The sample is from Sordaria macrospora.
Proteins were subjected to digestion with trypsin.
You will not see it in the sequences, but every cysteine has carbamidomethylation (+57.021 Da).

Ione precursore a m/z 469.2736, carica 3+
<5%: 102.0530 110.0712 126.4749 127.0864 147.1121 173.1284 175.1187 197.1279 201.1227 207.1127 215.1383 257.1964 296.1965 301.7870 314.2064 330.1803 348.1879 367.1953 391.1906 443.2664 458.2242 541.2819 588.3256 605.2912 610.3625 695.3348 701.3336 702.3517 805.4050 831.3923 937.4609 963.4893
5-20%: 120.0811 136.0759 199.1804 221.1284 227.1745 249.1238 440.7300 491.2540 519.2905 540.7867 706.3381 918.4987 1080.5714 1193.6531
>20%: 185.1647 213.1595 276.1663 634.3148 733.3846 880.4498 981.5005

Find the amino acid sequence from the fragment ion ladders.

The precursor m/z of 469.2736 at charge 3+ translates to a neutral mass of 1404.799 Da.

y series from the C-terminal end, starting value H2O + H+ (19.018):
y1 175.1187: +156.1009 = R
y2 276.1663: +101.0476 = T
y3 391.1906: +115.0243 = D
y4 519.2905: +128.0999 = K
y5 634.3148: +115.0243 = D
y6 733.3846: +99.0698 = V
y7 880.4498: +147.0652 = F
y8 981.5005: +101.0507 = T
y9 1080.5714: +99.0709 = V
y10 1193.6531: +113.0817 = L/I
Spacing between the final y ion and MH+: 212.15 = a gap that fits L/I + V (order open)

What the steps support is (212.15 Da)LVTFVDKDTR; they leave the rest open. Read L as L or I.

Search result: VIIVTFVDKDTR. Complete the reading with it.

VI accounts for the 212.15 gap (calc. 212.152).
Calculated mass 1404.798 Da; observed 1404.799 Da.

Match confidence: 99%
Explained peaks: imm(F) (120.08); int(VT-CO) (173.13); y1 (175.12); a2 (185.16); int(II-CO) (199.18); int(VT) (201.12); b2 (213.16); int(TF-CO) (221.13); int(II) (227.17); int(TF) (249.12); y2 (276.17); int(IVT-H2O) (296.20); int(IVT) (314.21); y6++ (367.20); y3 (391.19); y7++ (440.73); int(VDKD) (458.22); y8++ (491.25); y4 (519.29); y9++ (540.79); y10-H2O++ (588.33); y5 (634.31); y6 (733.38); y7 (880.45); y8-H2O (963.49); y8 (981.50); y9 (1080.57); y10 (1193.65)